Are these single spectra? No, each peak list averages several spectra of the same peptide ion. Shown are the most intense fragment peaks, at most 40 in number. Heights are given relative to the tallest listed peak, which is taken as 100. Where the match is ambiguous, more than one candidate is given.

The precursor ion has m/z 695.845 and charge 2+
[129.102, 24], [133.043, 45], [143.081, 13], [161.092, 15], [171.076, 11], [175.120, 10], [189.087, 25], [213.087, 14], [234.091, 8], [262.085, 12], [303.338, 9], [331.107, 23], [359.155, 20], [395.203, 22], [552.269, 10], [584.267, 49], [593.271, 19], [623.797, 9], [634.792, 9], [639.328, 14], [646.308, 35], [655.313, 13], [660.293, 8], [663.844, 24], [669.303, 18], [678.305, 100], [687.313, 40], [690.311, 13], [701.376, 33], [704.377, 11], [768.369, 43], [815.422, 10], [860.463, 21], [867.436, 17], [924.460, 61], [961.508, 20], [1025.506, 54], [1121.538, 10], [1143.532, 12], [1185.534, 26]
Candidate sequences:
  KVEM[+15.9949]ADPMVAQR - 60%
  something unlisted - 40%
Interpreted peaks: [(175.120, "y1"), (663.844, "p-64^2"), (687.313, "p-17^2"), (690.311, "b6"), (701.376, "y6")]

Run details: Sample organism: Escherichia coli. Fragmentation technique: HCD.